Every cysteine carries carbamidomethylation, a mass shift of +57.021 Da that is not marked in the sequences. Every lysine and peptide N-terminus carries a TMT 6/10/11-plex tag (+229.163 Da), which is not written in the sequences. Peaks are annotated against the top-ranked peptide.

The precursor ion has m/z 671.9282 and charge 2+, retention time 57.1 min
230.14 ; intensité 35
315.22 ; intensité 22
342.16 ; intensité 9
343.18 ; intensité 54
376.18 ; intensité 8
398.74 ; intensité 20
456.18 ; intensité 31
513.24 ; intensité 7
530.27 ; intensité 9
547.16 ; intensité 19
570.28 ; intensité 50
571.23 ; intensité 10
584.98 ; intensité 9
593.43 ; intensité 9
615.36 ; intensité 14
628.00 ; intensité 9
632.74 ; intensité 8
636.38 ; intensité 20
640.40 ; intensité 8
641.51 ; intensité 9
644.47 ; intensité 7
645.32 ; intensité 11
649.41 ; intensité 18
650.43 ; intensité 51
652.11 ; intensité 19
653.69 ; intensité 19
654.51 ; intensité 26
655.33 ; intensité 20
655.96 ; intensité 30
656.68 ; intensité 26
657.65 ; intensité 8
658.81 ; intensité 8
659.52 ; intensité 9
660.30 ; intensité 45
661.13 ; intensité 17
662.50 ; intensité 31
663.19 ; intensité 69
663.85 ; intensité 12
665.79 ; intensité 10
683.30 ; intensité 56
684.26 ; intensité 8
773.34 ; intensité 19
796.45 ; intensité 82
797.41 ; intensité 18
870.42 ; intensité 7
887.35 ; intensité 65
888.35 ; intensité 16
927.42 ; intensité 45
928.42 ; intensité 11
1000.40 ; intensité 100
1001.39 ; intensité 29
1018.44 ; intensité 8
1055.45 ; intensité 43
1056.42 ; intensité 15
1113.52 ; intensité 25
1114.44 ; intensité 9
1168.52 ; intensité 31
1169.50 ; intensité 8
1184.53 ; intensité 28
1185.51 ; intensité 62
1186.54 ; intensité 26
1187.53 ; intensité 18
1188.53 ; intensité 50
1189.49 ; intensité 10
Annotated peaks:
547.16	y4+
660.30	y5+ +L
773.34	y6+ +I
887.35	y7+ +N
1000.40	y8+ +L
343.18	b1+ +L
456.18	b2+ +L
570.28	b3+ +N
683.30	b4+ +I
796.45	b5+ +L
927.42	b6+ +M
1055.45	b7+ +Q
1168.52	b8+ +L
870.42	y7-NH3+
315.22	a1+
663.19	precursor-H2O++
571.23	b3+ iso1
661.13	y5+ iso1
684.26	b4+ iso1
797.41	b5+ iso1
888.35	y7+ iso1
928.42	b6+ iso1
1001.39	y8+ iso1
1056.42	b7+ iso1
1169.50	b8+ iso1
Suggested sequence: LLNILMQLR, probability 0.99
Monoisotopic mass: 1341.8369 Da
Precursor mass error: +3.7 ppm
Intensity explained: 55%
Bonds covered: 8 of 8
Neutral mass: 1341.842 Da
Residues the ladder does not order: none

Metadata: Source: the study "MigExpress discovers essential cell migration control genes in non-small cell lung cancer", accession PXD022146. This one is from Homo sapiens. Conditions of this sample: material: cultured cells (cell lysate); medium: RPMI with 10% FBS. Digest: trypsin. Mass spectrometer: Orbitrap Fusion Lumos. Fragmentation method: CID. Fragment masses are of low resolution, good to about 0.5 m/z.